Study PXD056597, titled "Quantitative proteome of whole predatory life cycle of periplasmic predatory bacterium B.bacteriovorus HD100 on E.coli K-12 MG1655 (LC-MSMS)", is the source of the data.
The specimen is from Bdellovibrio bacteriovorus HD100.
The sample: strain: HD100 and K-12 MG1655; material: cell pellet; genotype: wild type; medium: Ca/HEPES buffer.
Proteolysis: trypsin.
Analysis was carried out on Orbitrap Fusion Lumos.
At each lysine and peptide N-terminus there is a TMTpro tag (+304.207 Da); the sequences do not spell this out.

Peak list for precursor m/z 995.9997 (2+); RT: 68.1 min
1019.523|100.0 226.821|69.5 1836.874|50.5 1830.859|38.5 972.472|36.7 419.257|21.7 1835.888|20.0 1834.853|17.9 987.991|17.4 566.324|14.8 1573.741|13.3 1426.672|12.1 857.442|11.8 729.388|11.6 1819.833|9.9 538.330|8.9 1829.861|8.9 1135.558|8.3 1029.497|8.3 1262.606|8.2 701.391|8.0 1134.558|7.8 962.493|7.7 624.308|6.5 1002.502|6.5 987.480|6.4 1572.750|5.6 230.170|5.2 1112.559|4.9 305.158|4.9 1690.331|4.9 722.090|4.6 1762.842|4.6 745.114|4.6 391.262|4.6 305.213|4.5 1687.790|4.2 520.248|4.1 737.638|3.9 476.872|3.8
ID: NFYQDGPQLSNTFR
Match confidence: 99%
Mods: only the fixed ones
Chemical formula: C83[13C]7H132N22[15N]2O27
Backbone bonds with an ion: 7 of 13
Protein: Probable acyl-CoA dehydrogenase (Bd2924, Q6MJ59)
Peak assignments: 305.158 y2-NH3; 305.213 whole tag; 391.262 a1; 419.257 b1; 520.248 y4-NH3; 538.330 a2; 566.324 b2; 624.308 y5; 701.391 a3; 729.388 b3; 857.442 b4; 962.493 y8; 972.472 b5; 987.480 precursor-NH3 2+; 1002.502 y9-NH3; 1019.523 y9; 1029.497 b6; 1134.558 y10; 1135.558 y10 13C; 1262.606 y11; 1572.750 y13